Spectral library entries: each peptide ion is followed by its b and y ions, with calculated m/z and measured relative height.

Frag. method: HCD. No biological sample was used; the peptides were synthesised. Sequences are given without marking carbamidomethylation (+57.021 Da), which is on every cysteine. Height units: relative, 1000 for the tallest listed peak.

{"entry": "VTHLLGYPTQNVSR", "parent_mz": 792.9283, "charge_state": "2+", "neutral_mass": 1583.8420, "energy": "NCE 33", "m_z": [175.119, 201.123, 262.151, 338.182, 361.219, 401.214, 451.266, 475.262, 564.350, 603.321, 621.372, 692.870, 704.369, 743.394, 784.435, 801.421, 964.485, 1021.506, 1134.590, 1247.674, 1384.733], "intensity": [77, 22, 41, 894, 14, 5, 465, 39, 144, 23, 99, 184, 30, 35, 146, 702, 215, 1000, 862, 339, 27], "label": ["y1+", "b2+", "y2+", "b3+", "y3+", "y7++", "b4+", "y4+", "b5+", "y5+", "b6+", "y12++", "y6+", "y13++", "b7+", "y7+", "y8+", "y9+", "y10+", "y11+", "y12+"]}

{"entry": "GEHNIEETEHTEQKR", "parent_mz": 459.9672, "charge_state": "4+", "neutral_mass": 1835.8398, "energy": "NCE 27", "m_z": [175.119, 187.071, 216.140, 276.132, 324.130, 340.654, 343.509, 399.714, 405.175, 431.272, 438.173, 464.236, 467.232, 514.760, 550.933, 551.257, 560.315, 579.281, 643.802, 661.363, 680.300, 703.795, 798.422], "intensity": [67, 29, 26, 36, 65, 65, 52, 201, 29, 55, 296, 164, 25, 512, 76, 351, 32, 1000, 322, 90, 122, 23, 36], "label": ["y1+", "b2+", "y3++", "b5++", "b3+", "b6++", "y8+++", "y6++", "b7++", "y3+", "b4+", "y7++", "y11+++", "y8++", "y13+++", "b5+", "y4+", "y9++", "y10++", "y5+", "b6+", "b12++", "y6+"]}

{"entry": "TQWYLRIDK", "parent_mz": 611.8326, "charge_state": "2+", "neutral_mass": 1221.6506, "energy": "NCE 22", "m_z": [147.113, 230.114, 262.140, 375.224, 416.193, 424.724, 481.266, 497.279, 531.325, 538.780, 561.309, 579.256, 644.409, 692.340, 807.472, 848.441, 961.525, 993.552, 1076.552], "intensity": [204, 1000, 112, 54, 171, 13, 13, 249, 112, 52, 148, 45, 158, 26, 299, 58, 76, 894, 177], "label": ["y1+", "b2+", "y2+", "y3+", "b3+", "b6++", "b7++", "y7++", "y4+", "b8++", "y8++", "b4+", "y5+", "b5+", "y6+", "b6+", "b7+", "y7+", "b8+"]}

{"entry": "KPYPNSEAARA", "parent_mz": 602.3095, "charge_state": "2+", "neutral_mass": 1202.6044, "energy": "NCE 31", "m_z": [226.155, 246.156, 317.193, 388.230, 389.218, 408.204, 408.698, 444.217, 486.271, 489.736, 517.273, 538.262, 557.786, 600.314, 604.305, 687.346, 718.348, 815.401, 816.389, 887.426, 958.463, 978.464, 1075.517], "intensity": [155, 6, 10, 55, 247, 244, 62, 3, 9, 124, 22, 115, 50, 7, 56, 7, 79, 1000, 286, 14, 18, 381, 500], "label": ["b2+", "y2+", "y3+", "y4+", "b3+", "y8++", "b7++", "b8++", "b4+", "y9++", "y5+", "y10++", "b10++", "b5+", "y6+", "b6+", "y7+", "y8+", "b7+", "b8+", "b9+", "y9+", "y10+"]}

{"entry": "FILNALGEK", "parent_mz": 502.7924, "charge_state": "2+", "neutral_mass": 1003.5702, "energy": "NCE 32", "m_z": [147.113, 261.160, 276.155, 333.177, 372.716, 374.244, 446.261, 517.298, 559.324, 631.341, 744.425, 857.509], "intensity": [36, 228, 23, 189, 6, 14, 118, 118, 7, 246, 1000, 101], "label": ["y1+", "b2+", "y2+", "y3+", "y7++", "b3+", "y4+", "y5+", "b5+", "y6+", "y7+", "y8+"]}

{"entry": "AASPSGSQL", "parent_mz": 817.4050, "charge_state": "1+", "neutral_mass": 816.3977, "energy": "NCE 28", "m_z": [143.081, 230.114, 260.160, 327.166, 347.193, 404.214, 414.198, 471.220, 491.246, 558.252, 588.299, 675.331, 686.310, 746.368], "intensity": [5, 20, 41, 11, 18, 25, 36, 57, 20, 105, 1000, 366, 111, 8], "label": ["b2+", "b3+", "y2+", "b4+", "y3+", "y4+", "b5+", "b6+", "y5+", "b7+", "y6+", "y7+", "b8+", "y8+"]}

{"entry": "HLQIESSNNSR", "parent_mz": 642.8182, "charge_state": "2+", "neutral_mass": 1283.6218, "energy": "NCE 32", "m_z": [175.119, 251.150, 262.151, 376.194, 379.209, 490.237, 492.293, 574.289, 577.269, 621.336, 664.301, 708.367, 793.344, 906.428, 909.442, 1023.485, 1034.486, 1110.517, 1147.570], "intensity": [45, 930, 19, 10, 133, 15, 69, 9, 43, 40, 212, 8, 299, 431, 6, 9, 1000, 6, 328], "label": ["y1+", "b2+", "y2+", "y3+", "b3+", "y4+", "b4+", "y10++", "y5+", "b5+", "y6+", "b6+", "y7+", "y8+", "b8+", "b9+", "y9+", "b10+", "y10+"]}

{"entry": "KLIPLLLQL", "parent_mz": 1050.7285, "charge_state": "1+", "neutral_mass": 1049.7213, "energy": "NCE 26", "m_z": [260.160, 355.270, 373.245, 452.323, 486.329, 565.407, 678.491, 696.465, 791.575, 809.549, 919.634, 922.634], "intensity": [12, 50, 33, 24, 22, 189, 536, 1000, 739, 136, 510, 26], "label": ["y2+", "b3+", "y3+", "b4+", "y4+", "b5+", "b6+", "y6+", "b7+", "y7+", "b8+", "y8+"]}

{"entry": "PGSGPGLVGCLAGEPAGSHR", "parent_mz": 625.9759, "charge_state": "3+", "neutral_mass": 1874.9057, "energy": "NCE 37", "m_z": [155.081, 175.119, 200.109, 228.619, 242.114, 264.138, 299.135, 312.178, 312.664, 399.210, 453.209, 456.231, 527.268, 566.293, 624.321, 665.362, 722.383, 753.364, 789.396, 810.385, 881.422, 882.414, 994.506, 995.498, 1123.556, 1154.537, 1211.559, 1252.599], "intensity": [82, 198, 13, 6, 28, 14, 45, 43, 371, 28, 50, 200, 254, 337, 1000, 180, 54, 50, 7, 348, 231, 203, 47, 66, 18, 12, 42, 16], "label": ["b2+", "y1+", "y3++", "y4++", "b3+", "y5++", "b4+", "y2+", "y6++", "y3+", "b6+", "y4+", "y5+", "b7+", "y6+", "b8+", "b9+", "y7+", "y16++", "y8+", "y9+", "b10+", "y10+", "b11+", "b13+", "y11+", "y12+", "b14+"]}

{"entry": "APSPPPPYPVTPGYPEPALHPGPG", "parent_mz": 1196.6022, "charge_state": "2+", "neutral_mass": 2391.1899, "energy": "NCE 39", "m_z": [169.097, 173.092, 230.114, 256.129, 327.166, 353.182, 450.235, 464.225, 577.309, 648.346, 745.399, 807.404, 971.495, 1003.525, 1020.515, 1104.572, 1191.579, 1288.632, 1389.680, 1585.801, 1942.970], "intensity": [538, 976, 539, 235, 1000, 214, 113, 205, 45, 35, 330, 49, 168, 56, 44, 56, 31, 229, 49, 89, 70], "label": ["b2+", "y2+", "y3+", "b3+", "y4+", "b4+", "b5+", "y5+", "y6+", "y7+", "y8+", "b8+", "y10+", "b10+", "y20++", "b11+", "y12+", "y13+", "y14+", "y16+", "y19+"]}